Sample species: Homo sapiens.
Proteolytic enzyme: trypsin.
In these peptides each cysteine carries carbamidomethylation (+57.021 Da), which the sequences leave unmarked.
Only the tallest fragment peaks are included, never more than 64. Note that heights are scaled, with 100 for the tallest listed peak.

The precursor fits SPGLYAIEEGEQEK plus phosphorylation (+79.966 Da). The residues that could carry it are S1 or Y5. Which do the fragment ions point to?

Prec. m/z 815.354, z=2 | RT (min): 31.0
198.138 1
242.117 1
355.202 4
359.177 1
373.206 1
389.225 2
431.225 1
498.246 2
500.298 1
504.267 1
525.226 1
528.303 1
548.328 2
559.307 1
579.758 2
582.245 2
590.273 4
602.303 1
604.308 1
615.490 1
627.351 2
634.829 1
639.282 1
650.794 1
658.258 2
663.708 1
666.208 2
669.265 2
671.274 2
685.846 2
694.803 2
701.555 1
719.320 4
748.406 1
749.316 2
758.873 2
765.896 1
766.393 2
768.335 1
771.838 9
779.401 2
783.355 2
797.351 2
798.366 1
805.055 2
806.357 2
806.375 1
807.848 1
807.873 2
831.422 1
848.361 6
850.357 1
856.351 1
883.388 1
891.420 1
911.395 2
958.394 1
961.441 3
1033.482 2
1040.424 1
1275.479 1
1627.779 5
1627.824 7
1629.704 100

With the modification on Y5 there is a fit to b4 at 355.202, y11 2+ at 694.803 and y13 2+ at 771.838; with it on S1 there is not. Localized to Y5: SPGLY(ph)AIEEGEQEK.

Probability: 99%
Fragment ions: 242.117 is b3, 355.202 is b4, 590.273 is y5, 669.265 is b6, 694.803 is y11 2+, 719.320 is y6, 771.838 is y13 2+, 806.357 is precursor-H2O 2+, 848.361 is y7, 911.395 is b8, 961.441 is y8, 1040.424 is b9, 1629.704 is precursor